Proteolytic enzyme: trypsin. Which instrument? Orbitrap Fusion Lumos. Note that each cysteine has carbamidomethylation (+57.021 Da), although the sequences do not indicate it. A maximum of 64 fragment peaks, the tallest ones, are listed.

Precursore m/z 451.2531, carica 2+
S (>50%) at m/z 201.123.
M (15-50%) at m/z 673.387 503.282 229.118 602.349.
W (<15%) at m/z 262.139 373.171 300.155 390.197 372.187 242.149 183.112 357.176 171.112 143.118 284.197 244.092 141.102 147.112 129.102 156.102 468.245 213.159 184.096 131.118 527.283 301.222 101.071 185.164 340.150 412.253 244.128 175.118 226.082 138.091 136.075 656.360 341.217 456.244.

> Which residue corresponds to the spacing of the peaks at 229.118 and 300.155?
The gap comes to 71.037. The residue that fits is alanine (A), residue mass 71.037.

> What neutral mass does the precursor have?
900.492 Da, obtained as 2 × (m/z − 1.00728).

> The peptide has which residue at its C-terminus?
Lysine, i.e. K.

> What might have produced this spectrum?
* DLAVLQDK (very strong)

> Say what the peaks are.
immonium Q 101.071
y1-H2O 129.102
int. AV-CO 143.118
y1 147.112
int. AV 171.112
int. VL-CO 185.164
a2 201.123
int. VL 213.159
b2 229.118
int. LQ 242.149
int. QD 244.092
y2-H2O 244.128
y2 262.139
int. LAV 284.197
b3 300.155
int. VLQ 341.217
int. LQD 357.176
y3-H2O 372.187
y3-NH3 373.171
y3 390.197
int. AVLQ 412.253
int. VLQD 456.244
y4 503.282
y5 602.349
y6-NH3 656.360
y6 673.387

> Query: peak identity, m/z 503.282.
m/z 503.282 represents y4, namely the last 4 residues (LQDK), charge 1+.